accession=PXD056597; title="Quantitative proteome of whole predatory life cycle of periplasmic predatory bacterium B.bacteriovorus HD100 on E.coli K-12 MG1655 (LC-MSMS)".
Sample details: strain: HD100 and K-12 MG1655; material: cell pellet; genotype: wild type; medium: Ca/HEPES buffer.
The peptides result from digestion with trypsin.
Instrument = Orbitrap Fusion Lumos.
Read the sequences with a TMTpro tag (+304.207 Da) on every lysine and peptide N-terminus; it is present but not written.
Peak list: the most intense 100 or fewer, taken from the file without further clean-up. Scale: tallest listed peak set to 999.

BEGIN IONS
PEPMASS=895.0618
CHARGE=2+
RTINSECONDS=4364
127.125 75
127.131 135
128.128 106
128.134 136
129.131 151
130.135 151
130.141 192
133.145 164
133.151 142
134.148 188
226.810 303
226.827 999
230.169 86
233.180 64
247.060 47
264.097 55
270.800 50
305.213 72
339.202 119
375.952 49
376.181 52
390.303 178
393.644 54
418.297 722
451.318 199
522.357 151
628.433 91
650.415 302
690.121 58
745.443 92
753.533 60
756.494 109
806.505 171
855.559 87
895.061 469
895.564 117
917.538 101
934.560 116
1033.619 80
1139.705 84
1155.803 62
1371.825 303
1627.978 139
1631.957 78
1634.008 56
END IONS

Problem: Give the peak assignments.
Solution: {"418.297": "b1", "895.061": "parent^2", "1371.825": "y11", "650.415": "y4", "451.318": "y1", "130.141": "tag reporter", "134.148": "tag reporter", "390.303": "a1", "806.505": "y6", "133.145": "tag reporter", "522.357": "y2", "129.131": "tag reporter", "130.135": "tag reporter", "133.151": "tag reporter", "128.134": "tag reporter", "127.131": "tag reporter", "339.202": "internal-PIQ", "895.564": "parent^2 isotope", "934.560": "y7", "756.494": "b4", "128.128": "tag reporter", "917.538": "y7-NH3", "628.433": "b3", "855.559": "b5", "1139.705": "b8", "127.125": "tag reporter", "305.213": "cleaved tag"}

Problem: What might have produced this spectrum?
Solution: LPIQVQGVGAAK
Match probability: 99%

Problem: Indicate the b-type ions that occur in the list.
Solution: b1, b3, b4, b5 and b8.